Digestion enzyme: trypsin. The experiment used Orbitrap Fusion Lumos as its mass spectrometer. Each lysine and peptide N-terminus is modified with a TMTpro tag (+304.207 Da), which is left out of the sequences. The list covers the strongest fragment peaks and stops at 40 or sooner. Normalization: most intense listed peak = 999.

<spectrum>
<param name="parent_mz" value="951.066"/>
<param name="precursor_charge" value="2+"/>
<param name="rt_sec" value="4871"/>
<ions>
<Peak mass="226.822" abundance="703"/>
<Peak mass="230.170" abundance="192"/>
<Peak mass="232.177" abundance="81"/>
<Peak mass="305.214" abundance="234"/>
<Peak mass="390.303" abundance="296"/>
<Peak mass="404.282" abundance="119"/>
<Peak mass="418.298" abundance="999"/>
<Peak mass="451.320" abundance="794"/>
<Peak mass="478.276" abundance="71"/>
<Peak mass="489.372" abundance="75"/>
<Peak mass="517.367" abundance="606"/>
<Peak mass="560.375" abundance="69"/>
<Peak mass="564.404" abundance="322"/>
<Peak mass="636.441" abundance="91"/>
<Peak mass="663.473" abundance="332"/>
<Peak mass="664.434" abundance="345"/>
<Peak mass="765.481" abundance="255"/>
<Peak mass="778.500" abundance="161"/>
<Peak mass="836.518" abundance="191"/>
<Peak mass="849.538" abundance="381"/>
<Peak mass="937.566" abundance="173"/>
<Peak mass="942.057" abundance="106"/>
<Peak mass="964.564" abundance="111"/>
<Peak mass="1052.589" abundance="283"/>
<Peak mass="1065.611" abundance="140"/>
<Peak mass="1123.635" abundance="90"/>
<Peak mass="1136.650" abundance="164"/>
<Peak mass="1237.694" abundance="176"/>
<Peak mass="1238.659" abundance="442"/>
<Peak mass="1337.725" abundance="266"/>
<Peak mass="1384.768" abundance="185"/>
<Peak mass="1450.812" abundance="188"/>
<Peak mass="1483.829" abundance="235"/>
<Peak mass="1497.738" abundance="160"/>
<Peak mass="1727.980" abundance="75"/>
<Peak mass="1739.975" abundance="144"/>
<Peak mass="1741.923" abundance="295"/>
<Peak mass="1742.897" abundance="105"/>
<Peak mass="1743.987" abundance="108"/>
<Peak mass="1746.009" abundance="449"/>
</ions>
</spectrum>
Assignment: IVFTATDADVIK
Conf.: near certain, 99%
Runners-up: -
Backbone bonds with an ion: 11 of 11
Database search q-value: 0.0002
Fragment annotation:
- 451.320: y1
- 564.404: y2
- 663.473: y3
- 778.500: y4
- 849.538: y5
- 964.564: y6
- 1065.611: y7
- 1136.650: y8
- 1237.694: y9
- 1384.768: y10
- 1483.829: y11
- 418.298: b1
- 517.367: b2
- 664.434: b3
- 765.481: b4
- 836.518: b5
- 937.566: b6
- 1052.589: b7
- 1123.635: b8
- 1238.659: b9
- 1337.725: b10
- 1450.812: b11
- 390.303: a1
- 489.372: a2
- 636.441: a3
- 942.057: precursor-H2O++
- 305.214: tag ion